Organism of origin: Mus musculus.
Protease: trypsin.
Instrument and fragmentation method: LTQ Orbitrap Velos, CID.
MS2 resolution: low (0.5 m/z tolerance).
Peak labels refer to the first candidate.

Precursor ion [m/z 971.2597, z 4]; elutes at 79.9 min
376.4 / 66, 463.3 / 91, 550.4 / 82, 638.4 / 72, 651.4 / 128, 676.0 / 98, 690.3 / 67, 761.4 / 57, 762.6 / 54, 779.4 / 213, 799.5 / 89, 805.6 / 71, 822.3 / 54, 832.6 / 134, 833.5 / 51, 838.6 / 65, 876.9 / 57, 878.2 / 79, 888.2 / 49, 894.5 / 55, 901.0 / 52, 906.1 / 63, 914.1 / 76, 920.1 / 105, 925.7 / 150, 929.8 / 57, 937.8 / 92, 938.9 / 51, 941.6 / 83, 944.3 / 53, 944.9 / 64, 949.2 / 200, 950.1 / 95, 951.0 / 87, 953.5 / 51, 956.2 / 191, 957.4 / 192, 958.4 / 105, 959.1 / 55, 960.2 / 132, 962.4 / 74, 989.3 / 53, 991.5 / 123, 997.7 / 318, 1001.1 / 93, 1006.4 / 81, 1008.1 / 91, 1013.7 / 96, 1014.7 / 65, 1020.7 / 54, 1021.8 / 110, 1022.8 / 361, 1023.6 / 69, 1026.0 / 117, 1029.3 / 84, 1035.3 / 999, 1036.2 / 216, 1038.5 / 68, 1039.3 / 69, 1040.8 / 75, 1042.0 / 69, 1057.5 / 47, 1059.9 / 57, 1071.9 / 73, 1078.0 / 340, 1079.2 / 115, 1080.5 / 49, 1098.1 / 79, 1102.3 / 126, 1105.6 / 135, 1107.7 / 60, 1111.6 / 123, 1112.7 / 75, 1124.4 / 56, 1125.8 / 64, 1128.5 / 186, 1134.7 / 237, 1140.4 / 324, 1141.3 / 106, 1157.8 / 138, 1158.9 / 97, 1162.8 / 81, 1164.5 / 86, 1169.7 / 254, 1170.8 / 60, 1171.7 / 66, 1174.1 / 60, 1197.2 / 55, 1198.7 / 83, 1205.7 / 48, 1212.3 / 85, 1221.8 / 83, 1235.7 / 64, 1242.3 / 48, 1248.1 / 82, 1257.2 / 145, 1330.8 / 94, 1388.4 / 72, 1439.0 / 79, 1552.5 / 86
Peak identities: 1035.3 (b23+++), 1022.8 (b13++), 1078.0 (b24+++), 1140.4 (b26+++), 997.7 (b22+++), 1169.7 (b27+++), 779.4 (y5+), 1128.5 (b15++), 1257.2 (b18++), 651.4 (y4+), 920.1 (y15++), 1330.8 (b19++), 463.3 (y2+), 1552.5 (b23++), 1198.7 (b17-H2O++), 550.4 (y3+), 1248.1 (b18-H2O++), 1006.4 (y7+), 1439.0 (b21++), 1388.4 (b20++), 376.4 (y1+), 1107.7 (y8+), 761.4 (y5-H2O+), 1205.7 (y9-NH3+)
Top hit: (tmt)-K(tmt)GDVVHC(nem)WYTGTLPDGTVFDTNIQTSSK(tmt)
P(correct): 0.99
Modified residues: a TMT 6/10/11-plex tag on the N-terminus, a TMT 6/10/11-plex tag on K1, N-ethylmaleimide on C7 and a TMT 6/10/11-plex tag on K28
Formula: C165[13C]12H272N39[15N]3O53S
Precursor error: +4.7 ppm
Explained intensity: 40%
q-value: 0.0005